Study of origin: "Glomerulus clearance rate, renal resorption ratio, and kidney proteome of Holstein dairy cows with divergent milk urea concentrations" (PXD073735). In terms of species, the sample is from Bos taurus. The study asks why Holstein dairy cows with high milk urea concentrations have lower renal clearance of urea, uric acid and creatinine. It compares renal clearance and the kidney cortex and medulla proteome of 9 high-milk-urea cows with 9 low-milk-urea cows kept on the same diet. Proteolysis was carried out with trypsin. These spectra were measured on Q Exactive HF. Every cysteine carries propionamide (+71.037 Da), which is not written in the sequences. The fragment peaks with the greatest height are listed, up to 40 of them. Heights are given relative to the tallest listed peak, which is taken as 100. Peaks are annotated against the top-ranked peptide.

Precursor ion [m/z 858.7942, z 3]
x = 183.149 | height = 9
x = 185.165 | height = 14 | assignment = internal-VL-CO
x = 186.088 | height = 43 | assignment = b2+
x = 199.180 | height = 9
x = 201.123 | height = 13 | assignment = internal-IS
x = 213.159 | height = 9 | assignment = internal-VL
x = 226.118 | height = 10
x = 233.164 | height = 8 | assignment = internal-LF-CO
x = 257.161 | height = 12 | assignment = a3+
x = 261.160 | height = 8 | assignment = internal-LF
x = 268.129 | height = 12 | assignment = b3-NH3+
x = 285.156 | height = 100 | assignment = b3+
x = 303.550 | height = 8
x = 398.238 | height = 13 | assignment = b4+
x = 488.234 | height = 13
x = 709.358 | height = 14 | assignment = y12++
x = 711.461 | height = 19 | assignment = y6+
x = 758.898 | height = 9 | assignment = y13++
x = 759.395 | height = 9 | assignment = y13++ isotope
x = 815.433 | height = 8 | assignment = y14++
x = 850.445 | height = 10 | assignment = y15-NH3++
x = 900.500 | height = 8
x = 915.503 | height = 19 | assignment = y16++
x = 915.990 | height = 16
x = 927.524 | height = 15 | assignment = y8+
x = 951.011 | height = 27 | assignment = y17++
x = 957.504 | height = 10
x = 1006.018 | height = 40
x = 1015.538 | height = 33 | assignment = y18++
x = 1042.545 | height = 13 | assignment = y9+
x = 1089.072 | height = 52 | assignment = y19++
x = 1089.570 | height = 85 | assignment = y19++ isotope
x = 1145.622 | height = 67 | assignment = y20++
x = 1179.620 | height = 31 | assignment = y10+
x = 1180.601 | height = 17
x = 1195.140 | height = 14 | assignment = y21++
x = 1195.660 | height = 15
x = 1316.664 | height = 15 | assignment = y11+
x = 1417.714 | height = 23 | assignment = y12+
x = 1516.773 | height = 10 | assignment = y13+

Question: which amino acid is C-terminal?
R (arginine).

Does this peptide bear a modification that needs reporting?
No, nothing to report.

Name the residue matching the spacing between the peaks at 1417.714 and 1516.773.
With a residue mass of 99.068, valine (V) matches the gap of 99.059.

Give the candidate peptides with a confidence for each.
NAVLFEAISLVTHHDSEPNLLVR
Conf.: high, 99%

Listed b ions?
b2, b3 and b4.

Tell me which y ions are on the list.
y6, y8, y9, y10, y11, y12, y13, y14, y16, y17, y18, y19, y20 and y21.

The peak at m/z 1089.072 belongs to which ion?
The peak at m/z 1089.072 is the ion y19++, which here means the last 19 residues (FEAISLVTHHDSEPNLLVR), charge 2+.

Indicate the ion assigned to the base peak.
The ion at m/z 285.156 is b3+, corresponding to the first 3 residues (NAV), charge 1+.